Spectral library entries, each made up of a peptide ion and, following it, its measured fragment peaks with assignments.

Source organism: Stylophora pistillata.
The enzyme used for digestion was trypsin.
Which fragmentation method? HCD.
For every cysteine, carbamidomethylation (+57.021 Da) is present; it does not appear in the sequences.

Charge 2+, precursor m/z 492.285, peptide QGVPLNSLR
120.081	21	?
127.182	3	?
129.102	20	?
130.086	7	?
136.075	12	?
141.066	2	?
143.117	4	?
147.113	10	?
157.133	5	?
158.091	3	a2+
168.077	17	b2-H2O+
169.060	3	b2-NH3+
173.128	5	int SL-CO
175.118	9	y1+
183.149	10	int PL-CO
185.165	8	?
186.087	17	b2+
191.118	2	?
201.123	6	int SL
211.143	4	int PL
213.158	3	?
218.148	2	?
240.134	6	?
244.165	4	?
267.144	10	b3-H2O+
268.128	13	b3-NH3+
285.155	23	b3+
303.391	8	?
350.210	28	y6++
375.232	3	y3+
483.279	20	prec-H2O++
489.276	16	y4+
574.317	3	?
602.361	11	y5+
659.346	4	?
682.384	4	y6-NH3+
699.414	100	y6+
772.435	11	?
798.484	7	y7+
855.503	4	y8+
Conf.: 0.99